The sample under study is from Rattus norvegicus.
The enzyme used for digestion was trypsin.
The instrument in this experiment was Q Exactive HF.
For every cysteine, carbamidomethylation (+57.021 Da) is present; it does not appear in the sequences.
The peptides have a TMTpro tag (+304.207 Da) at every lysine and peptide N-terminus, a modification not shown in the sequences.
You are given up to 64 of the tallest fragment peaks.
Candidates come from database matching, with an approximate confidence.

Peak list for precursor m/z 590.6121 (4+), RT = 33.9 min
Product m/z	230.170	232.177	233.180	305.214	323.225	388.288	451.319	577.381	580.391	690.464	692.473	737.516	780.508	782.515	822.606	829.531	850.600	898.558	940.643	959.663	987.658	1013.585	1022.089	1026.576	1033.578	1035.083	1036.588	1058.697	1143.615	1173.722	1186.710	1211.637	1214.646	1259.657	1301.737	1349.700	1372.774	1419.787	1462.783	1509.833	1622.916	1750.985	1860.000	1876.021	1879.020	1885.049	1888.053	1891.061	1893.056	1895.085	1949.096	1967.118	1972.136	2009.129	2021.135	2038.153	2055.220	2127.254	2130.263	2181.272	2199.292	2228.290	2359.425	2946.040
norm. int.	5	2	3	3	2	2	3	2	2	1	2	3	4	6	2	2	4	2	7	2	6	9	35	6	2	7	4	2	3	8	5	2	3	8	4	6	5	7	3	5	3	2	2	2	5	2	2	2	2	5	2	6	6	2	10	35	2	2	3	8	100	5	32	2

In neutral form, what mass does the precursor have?
By the relation M = (m/z − 1.00728) × 4, M is 2358.419 Da.

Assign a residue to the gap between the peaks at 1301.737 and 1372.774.
Observed difference: 71.037. Matching residue: alanine (A). Residue mass: 71.037.

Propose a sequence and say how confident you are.
#1 KIHADMDGKK (confidence 0.99)

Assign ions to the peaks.
- whole tag, 305.214
- y1+, 451.319
- b1+, 737.516
- a2+, 822.606
- b2+, 850.600
- y3+, 940.643
- a3+, 959.663
- b3+, 987.658
- b4+, 1058.697
- b5+, 1173.722
- y5+, 1186.710
- y6+, 1301.737
- y7+, 1372.774
- b7+, 1419.787
- y8+, 1509.833
- y9+, 1622.916
- precursor+, 2359.425

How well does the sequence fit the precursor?
That is an error of -0.3 ppm, since the calculated m/z is 590.6123.

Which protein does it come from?
Pleckstrin and Sec7 domain containing 3 (Psd3, A0A8I5Y8H6), residues 1043 to 1052.

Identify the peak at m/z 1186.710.
The peak at m/z 1186.710 is assigned to y5+, which represents the last 5 residues (MDGKK), charge 1+.